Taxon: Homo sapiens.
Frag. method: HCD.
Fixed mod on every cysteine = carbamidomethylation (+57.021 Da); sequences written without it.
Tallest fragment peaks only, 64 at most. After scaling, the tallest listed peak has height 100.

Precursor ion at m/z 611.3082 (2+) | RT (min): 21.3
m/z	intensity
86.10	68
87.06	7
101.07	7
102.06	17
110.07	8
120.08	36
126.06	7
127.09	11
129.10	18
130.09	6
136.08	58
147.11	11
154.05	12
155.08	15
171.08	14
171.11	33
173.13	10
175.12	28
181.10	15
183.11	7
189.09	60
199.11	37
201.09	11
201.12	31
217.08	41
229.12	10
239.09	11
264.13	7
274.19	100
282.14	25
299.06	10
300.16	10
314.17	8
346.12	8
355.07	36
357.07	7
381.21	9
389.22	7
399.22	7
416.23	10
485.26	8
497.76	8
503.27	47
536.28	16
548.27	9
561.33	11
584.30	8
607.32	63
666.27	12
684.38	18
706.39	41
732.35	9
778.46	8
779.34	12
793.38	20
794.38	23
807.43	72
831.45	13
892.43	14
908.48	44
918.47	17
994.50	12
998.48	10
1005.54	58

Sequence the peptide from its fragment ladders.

The 2+ precursor ion, m/z 611.3082, has neutral mass 1220.602 Da.

y ions: C-terminus first, starting mass water plus a proton (19.018):
y1 175.12: +156.10 = R
y2 274.19: +99.07 = V
y3 389.22: +115.03 = D
y4 536.28: +147.06 = F
y5 607.32: +71.04 = A
y6 706.39: +99.07 = V
y7 807.43: +101.04 = T
y8 908.48: +101.05 = T
y9 1005.54: +97.06 = P
Final y -> MH+: 216.07 = a gap consistent with D + T, or E + S

Putting the steps together: <216.07>PTTVAFDVR. This is not a full sequence.

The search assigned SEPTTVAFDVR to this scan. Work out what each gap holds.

216.07 Da is SE, whose residues add up to 216.075.
Whole peptide: calculated 1220.604 Da, measured 1220.602.

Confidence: 99%
Marked peaks:
ion	m/z
E immonium	102.06
F immonium	120.08
int VA	171.11
int TV-CO	173.13
y1	175.12
int PT-H2O	181.10
int TV-H2O	183.11
a2	189.09
int PT	199.11
int TV	201.12
b2	217.08
y2	274.19
int PTT-H2O	282.14
int PTT	300.16
y3	389.22
int PTTV	399.22
y9^2	503.27
y4	536.28
y5	607.32
y6	706.39
y7	807.43
y8	908.48
y9	1005.54